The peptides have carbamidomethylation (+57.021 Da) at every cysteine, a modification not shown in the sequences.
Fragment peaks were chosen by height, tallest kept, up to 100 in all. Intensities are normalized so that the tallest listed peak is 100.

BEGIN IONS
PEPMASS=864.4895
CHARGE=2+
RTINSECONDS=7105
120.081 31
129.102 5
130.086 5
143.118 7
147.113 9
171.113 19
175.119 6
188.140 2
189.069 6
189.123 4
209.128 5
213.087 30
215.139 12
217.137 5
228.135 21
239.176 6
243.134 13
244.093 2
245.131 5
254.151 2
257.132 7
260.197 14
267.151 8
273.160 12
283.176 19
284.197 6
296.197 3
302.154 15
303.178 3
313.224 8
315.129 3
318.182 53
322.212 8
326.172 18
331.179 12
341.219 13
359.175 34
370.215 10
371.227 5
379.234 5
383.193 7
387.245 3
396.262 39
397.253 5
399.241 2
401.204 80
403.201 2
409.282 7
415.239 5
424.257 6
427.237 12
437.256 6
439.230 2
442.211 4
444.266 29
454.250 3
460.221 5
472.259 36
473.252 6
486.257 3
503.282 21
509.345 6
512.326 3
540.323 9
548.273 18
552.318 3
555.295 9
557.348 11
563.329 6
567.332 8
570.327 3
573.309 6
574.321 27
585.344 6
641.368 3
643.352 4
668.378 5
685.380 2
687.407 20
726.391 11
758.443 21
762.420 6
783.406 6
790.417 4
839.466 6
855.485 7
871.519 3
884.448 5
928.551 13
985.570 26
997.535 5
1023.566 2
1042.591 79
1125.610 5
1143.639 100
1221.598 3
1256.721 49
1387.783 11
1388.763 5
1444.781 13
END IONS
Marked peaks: y1 +K 147.113, y2 +L 260.197, y4 +NE 503.282, y5 +A 574.321, y6 +L 687.407, y7 +A 758.443, y8 +L 871.519, y9 +G 928.551, y10 +G 985.570, y11 +G 1042.591, y12 +T 1143.639, y13 +L 1256.721, y15 +GM 1444.781, b2 +IG 171.113, b3 +L 284.197, b4 +G 341.219, b5 +M 472.259, b6 +L 585.344, y1-18 129.102, y1-17 130.086, y3-18 371.227, y4-17 486.257, y14-18^2 685.380, b5-18 454.250, b6-18 567.332, b7-18 668.378, b12-18 1023.566, a2 143.118, a4 313.224, a5 444.266, a6 557.348, prec-18^2 855.485, int. GM 189.069, int. LT 215.139, int. ML-28 217.137, int. GLG 228.135, int. EL 243.134, int. NE 244.093, int. ML 245.131, int. LGM 302.154, int. ANE 315.129, int. GLGM 359.175, int. GMLT 403.201, int. LGML 415.239
Candidate: IGLGMLTGGGLALANELK (almost certain, 99%)
Modified residues: none
Elemental formula: C76H134N20O23S
Monoisotopic mass: 1726.9651 Da
Precursor error: -0.4 ppm
Backbone bonds with an ion: 15 of 17
Taxon: Paracoccus denitrificans

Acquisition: The analysed material came from Paracoccus denitrificans PD1222. Sample conditions: strain: PD1222; material: cells; time: mid-exponential phase; extract: SDS lysate, tryptic peptides (SP3). Digested with trypsin. Instrument = Q Exactive.